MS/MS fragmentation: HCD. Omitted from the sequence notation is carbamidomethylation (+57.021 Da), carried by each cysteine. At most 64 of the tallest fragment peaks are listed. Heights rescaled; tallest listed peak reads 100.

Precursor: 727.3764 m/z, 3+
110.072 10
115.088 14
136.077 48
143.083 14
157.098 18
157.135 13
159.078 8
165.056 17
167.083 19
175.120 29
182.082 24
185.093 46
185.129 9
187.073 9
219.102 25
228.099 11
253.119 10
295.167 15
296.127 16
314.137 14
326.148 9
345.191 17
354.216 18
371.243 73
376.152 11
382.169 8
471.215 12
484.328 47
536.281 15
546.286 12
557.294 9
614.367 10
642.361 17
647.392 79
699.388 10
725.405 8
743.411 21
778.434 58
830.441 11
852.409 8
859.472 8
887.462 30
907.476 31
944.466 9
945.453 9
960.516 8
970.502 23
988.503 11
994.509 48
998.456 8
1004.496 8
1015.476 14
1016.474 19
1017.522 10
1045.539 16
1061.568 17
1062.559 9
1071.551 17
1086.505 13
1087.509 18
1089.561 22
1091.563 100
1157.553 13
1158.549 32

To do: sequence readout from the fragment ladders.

The 3+ precursor ion, m/z 727.3764, has neutral mass 2179.107 Da.

y ladder, starting at 19.018 for water plus a proton, read from the C-terminus:
y1 175.120: +156.102 = R
y3 371.243: +196.123 = a gap that could be P + V
y4 484.328: +113.085 = L/I
y5 647.392: +163.064 = Y
y6 778.434: +131.042 = M
y7 907.476: +129.042 = E
y8 994.509: +87.033 = S
y9 1091.563: +97.054 = P
Difference between MH+ and the last y ion: 1088.55 = an unresolved gap

b fragments, read from the N-terminus, starting with one proton (1.007):
b ion 345.191: +344.184 = an unresolved gap
b ion 642.361: +297.170 = an unresolved gap
b ion 743.411: +101.050 = T
b ion 830.441: +87.030 = S
b ion 887.462: +57.021 = G
b ion 1089.561: +202.099 = maybe T + T

Together the steps give <344.184><297.170>TSG<202.099>PSEMYL<196.123>R, with each open stretch written as its mass. I and L are not distinguished.

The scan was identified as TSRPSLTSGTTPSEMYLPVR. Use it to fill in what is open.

344.184: TSR, 344.181 by calculation
297.170: PSL, 297.169 by calculation
202.099: TT, 202.095 by calculation
196.123: PV, 196.121 by calculation
Total: 2179.094 Da calculated, 2179.107 Da from the precursor.

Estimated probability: 0.99
Marked peaks: y9 at 1091.56, y5 at 647.39, y3 at 371.24, y6 at 778.43, immonium Y at 136.08, y8 at 994.51, y4 at 484.33, internal-PS at 185.09, y7 at 907.48, b9 at 887.46, y1 at 175.12, b10-18 at 970.50, b11 at 1089.56, b7 at 743.41, internal-PS-18 at 167.08, y3-17 at 354.22, internal-PS-28 at 157.10, b3 at 345.19, b6 at 642.36, a11 at 1061.57, b11-18 at 1071.55, internal-PSE-18 at 296.13, b11-18^2 at 536.28, internal-PSE at 314.14, y9^2 at 546.29, b8 at 830.44, a6 at 614.37, b18-17^2 at 945.45, internal-GT at 159.08, a9 at 859.47, b7-18 at 725.41